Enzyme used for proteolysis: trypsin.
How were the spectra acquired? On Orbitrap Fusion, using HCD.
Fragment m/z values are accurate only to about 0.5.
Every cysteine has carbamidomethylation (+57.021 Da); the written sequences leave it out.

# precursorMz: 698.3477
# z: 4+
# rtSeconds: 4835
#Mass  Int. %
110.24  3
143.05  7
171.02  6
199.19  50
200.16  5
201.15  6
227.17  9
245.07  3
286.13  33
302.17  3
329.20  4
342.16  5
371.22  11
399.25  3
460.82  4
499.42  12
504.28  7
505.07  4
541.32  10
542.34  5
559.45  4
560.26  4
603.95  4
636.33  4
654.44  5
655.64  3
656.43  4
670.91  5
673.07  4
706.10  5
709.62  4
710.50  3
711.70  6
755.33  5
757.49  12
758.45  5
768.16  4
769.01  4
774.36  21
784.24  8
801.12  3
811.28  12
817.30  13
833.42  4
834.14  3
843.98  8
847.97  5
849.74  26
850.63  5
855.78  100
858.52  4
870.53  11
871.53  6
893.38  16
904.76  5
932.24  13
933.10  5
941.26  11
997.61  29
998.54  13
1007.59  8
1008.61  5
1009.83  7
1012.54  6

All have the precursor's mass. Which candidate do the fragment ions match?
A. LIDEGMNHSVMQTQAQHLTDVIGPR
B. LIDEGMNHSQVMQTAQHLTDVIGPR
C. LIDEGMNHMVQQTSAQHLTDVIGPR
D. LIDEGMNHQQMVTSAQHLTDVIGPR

B, namely LIDEGMNHSQVMQTAQHLTDVIGPR.

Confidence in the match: secure, 99%
Fragment ions: imm H at 110.24, a2 at 199.19, b2 at 227.17, y3 at 329.20, b3 at 342.16, b9^2 at 499.42, y9^2 at 504.28, y5 at 541.32, y5 isotope at 542.34, y12^2 at 654.44, y6 at 656.43, y7 at 757.49, y7 isotope at 758.45, y21^3 at 774.36, y22^3 at 817.30, y15^2 at 833.42, y23-H2O^3 or y23-NH3^3 at 849.74, y23^3 at 855.78, y8 at 870.53, y8 isotope at 871.53, b8-NH3 or y24^3 at 893.38, y17-H2O^2 at 932.24, y17^2 at 941.26, b9 at 997.61, b9 isotope at 998.54, y9 at 1007.59, y9 isotope at 1008.61